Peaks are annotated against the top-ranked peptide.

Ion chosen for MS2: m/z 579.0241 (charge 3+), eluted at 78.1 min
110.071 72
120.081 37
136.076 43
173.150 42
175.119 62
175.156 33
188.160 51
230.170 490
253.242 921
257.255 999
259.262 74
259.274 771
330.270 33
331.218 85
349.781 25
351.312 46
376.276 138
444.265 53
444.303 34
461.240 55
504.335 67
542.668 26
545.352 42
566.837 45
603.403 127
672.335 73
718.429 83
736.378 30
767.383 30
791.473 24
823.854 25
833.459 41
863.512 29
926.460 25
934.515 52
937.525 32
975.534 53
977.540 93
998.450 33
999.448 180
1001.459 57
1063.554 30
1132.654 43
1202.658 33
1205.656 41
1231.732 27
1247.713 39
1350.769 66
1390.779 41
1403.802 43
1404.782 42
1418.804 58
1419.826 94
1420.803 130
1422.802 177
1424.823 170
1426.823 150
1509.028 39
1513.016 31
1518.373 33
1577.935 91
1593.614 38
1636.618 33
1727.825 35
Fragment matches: 376.276 [y(1)], 504.335 [y(2)], 603.403 [y(3)], 718.429 [y(4)], 833.459 [y(5)], 331.218 [b(1)], 444.303 [b(2)], 545.352 [b(3)], 1132.654 [b(6)], 566.837 [b(6)++], 1231.732 [b(7)], 230.170 [cleaved tag]
Candidate: (tmt)-TLTK(tmt)DDVQK(tmt), highly likely
Calculated monoisotopic mass: 1734.0496 Da
Error: +0.5 ppm
Cleavages seen: 8 of 8
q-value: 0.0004
Organism: Mytilus galloprovincialis
Order taken from the database: none

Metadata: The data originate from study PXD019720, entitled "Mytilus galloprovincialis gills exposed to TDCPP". The material is from Mytilus galloprovincialis. Proteins were subjected to digestion with trypsin. Measured on LTQ Orbitrap Elite.